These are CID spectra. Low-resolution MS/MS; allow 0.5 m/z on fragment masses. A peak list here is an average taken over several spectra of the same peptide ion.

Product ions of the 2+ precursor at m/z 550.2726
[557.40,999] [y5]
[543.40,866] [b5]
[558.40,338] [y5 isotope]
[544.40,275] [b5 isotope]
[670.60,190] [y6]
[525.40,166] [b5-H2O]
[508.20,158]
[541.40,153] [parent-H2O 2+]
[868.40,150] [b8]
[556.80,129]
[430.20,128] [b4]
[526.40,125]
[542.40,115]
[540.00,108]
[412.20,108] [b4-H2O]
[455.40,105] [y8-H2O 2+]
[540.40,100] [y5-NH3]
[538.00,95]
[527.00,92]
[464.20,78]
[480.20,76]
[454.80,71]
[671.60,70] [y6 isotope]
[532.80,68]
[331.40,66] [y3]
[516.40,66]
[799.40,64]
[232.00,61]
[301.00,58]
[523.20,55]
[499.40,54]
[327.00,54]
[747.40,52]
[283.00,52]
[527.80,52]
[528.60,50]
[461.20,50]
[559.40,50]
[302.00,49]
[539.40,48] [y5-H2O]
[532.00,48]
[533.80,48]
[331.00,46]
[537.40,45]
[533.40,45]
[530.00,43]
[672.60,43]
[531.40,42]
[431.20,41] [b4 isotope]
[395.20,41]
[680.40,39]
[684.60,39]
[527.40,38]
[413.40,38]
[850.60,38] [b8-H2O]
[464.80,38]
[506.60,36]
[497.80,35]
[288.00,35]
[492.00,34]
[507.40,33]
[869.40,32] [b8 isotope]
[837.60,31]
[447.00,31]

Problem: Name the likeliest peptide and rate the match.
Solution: GDQELPEVGR, 99%

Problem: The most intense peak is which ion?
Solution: m/z 557.40 = y5; the last 5 residues (PEVGR), charge 1+.